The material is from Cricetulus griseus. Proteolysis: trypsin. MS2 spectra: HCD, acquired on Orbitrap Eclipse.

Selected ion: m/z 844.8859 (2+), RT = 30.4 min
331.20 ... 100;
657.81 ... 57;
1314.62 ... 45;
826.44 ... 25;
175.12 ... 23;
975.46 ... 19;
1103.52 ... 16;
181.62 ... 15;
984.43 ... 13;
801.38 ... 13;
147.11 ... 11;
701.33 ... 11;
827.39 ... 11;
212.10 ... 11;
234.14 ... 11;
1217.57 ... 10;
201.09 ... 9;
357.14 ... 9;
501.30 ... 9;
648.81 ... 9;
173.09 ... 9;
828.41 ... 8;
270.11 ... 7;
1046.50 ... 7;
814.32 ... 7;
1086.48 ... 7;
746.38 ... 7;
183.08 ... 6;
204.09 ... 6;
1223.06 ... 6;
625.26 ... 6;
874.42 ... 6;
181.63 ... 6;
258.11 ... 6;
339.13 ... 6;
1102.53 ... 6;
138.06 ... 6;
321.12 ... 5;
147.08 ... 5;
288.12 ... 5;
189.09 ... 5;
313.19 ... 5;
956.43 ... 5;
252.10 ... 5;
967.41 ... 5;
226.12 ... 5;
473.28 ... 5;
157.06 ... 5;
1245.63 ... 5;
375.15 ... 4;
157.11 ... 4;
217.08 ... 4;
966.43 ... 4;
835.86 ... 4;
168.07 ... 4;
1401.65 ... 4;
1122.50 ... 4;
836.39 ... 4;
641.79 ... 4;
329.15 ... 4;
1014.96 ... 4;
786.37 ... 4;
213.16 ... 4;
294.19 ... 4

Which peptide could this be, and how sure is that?
EASSPNGATEEDGIPSK
Conf.: confident, 99%

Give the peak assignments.
y1 147.11, a2 173.09, b2-18 183.08, b2 201.09, int PN 212.10, y2 234.14, b3-18 270.11, b3 288.12, y3-18 313.19, y3 331.20, b4-18 357.14, b4 375.15, y5 501.30, b7-18 625.26, y13-18^2 648.81, y13^2 657.81, y14^2 701.33, y8 874.42, y9 975.46, y10 1046.50, y11 1103.52, y12 1217.57, y13 1314.62, y14 1401.65

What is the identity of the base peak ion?
The ion at m/z 331.20 is y3, corresponding to the last 3 residues (PSK), charge 1+.

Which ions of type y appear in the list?
y1, y2, y3, y5, y8, y9, y10, y11, y12, y13 and y14.